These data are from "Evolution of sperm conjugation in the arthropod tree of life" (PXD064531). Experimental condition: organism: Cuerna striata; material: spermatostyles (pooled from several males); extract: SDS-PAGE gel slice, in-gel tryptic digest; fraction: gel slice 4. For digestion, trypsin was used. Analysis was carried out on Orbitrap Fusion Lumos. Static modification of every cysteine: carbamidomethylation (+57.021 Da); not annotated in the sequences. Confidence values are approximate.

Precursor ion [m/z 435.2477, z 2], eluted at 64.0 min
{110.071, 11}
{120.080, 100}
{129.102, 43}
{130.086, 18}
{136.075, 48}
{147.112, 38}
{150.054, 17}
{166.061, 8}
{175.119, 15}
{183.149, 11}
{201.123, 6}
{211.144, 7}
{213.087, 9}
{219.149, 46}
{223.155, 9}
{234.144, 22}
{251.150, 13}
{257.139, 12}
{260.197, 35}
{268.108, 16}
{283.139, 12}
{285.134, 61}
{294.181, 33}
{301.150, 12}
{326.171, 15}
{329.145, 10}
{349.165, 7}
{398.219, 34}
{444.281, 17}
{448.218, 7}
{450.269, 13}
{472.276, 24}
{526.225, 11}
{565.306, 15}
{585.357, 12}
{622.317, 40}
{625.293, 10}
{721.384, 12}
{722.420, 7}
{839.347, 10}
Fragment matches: {"y1": 147.112, "y2": 260.197, "y4": 472.276, "y5": 585.357, "y6": 722.420, "b2": 285.134, "b3": 398.219, "y1-H2O": 129.102, "y1-NH3": 130.086, "a2": 257.139, "internal IP-CO": 183.149, "internal IP": 211.144, "internal PD": 213.087, "internal HI-CO": 223.155, "internal HI": 251.150, "internal IPD": 326.171, "Imm-H": 110.071, "Imm-F": 120.080}
Candidate sequences:
1. FHIPDLK [0.99]
Formula: C42H64N10O10
Observed mass: 868.481 Da
Order not fixed by the main ion series: P4-D5